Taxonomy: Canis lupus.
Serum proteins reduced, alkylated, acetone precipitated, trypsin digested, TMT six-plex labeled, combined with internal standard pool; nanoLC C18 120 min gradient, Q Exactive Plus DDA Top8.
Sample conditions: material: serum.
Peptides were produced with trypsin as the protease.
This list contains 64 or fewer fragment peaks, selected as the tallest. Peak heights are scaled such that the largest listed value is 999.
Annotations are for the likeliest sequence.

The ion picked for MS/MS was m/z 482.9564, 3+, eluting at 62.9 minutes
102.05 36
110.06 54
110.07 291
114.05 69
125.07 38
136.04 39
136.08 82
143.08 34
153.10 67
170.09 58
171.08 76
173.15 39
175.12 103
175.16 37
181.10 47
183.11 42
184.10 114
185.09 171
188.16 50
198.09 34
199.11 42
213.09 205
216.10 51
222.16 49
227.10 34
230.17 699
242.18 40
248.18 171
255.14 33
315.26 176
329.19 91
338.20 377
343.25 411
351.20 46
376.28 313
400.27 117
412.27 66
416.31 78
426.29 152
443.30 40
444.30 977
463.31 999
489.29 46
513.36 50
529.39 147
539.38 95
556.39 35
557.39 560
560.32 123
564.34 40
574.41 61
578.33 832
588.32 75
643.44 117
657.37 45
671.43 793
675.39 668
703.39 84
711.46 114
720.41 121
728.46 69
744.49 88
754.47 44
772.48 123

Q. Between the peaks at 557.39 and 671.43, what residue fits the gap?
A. The residue mass of asparagine (N) is 114.04, which matches the gap of 114.04.

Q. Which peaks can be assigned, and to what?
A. 376.28 -> y1, 463.31 -> y2, 578.33 -> y3, 675.39 -> y4, 338.20 -> y4²⁺, 343.25 -> b1, 444.30 -> b2, 557.39 -> b3, 671.43 -> b4, 772.48 -> b5, 560.32 -> y3-H2O, 657.37 -> y4-H2O, 329.19 -> y4-H2O²⁺, 426.29 -> b2-H2O, 539.38 -> b3-H2O, 754.47 -> b5-H2O, 315.26 -> a1, 416.31 -> a2, 529.39 -> a3, 643.44 -> a4, 744.49 -> a5, 181.10 -> int. TP-H2O, 185.09 -> int. PD-CO, 198.09 -> int. NT-H2O, 199.11 -> int. TP, 213.09 -> int. PD, 216.10 -> int. NT, 230.17 -> cleaved tag

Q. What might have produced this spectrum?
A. [+229.1629]-LTINTPDSK[+229.1629]
P(correct): 0.99

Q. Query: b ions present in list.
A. b1, b2, b3, b4 and b5.

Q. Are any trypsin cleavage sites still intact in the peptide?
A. The peptide contains none.

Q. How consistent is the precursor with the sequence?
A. Calculation gives m/z 482.9571, hence an error of -1.5 ppm.

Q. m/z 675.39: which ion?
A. m/z 675.39, ion y4, the last 4 residues (PDSK), charge 1+.